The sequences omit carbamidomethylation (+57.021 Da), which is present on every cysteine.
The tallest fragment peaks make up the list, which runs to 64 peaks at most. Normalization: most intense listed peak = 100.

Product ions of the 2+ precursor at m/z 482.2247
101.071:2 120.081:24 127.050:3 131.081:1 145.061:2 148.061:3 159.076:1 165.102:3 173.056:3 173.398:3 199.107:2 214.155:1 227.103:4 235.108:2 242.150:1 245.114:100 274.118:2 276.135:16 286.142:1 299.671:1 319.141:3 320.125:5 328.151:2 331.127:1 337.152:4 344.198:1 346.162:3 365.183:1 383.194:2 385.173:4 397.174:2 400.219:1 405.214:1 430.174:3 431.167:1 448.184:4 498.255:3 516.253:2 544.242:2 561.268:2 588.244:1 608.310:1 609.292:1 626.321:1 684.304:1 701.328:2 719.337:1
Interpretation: GDFQIGTPE
Match confidence: 99%
Alternatives: none
PTMs: none; Calculated monoisotopic mass: 962.4345 Da; Precursor mass error: +0.3 ppm; Bond coverage: 7 of 8; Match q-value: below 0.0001; Source protein: Uncharacterized protein (FEAC_01460, A0A0D8FYK0); Organism: Ferrimicrobium acidiphilum; Neutral mass: 962.435 Da; Peptide ends: one end was not made by the enzyme
Fragment ions: 101.071: Q immonium | 120.081: F immonium | 131.081: internal GT-CO | 145.061: a2 | 148.061: y1 | 159.076: internal GT | 173.056: b2 | 199.107: internal TP | 214.155: internal QI-CO | 227.103: y2-H2O | 242.150: internal QI | 245.114: y2 | 276.135: internal FQ | 320.125: b3 | 328.151: y3-H2O | 346.162: y3 | 385.173: y4-H2O | 400.219: internal QIGT | 430.174: b4-H2O | 448.184: b4 | 498.255: y5-H2O | 544.242: b5-NH3 | 561.268: b5 | 626.321: y6-H2O | 701.328: b7-H2O | 719.337: b7

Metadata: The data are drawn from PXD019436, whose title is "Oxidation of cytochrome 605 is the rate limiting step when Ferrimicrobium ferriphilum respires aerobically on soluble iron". The sample under study is from Ferrimicrobium acidiphilum DSM 19497. Experimental condition: run type: fraction series; strain: DSM 19497; material: cells; fraction: basic reverse phase fraction 04. Proteolytic enzyme: trypsin. The fragmentation method was HCD, and the measurements were made on Orbitrap Fusion.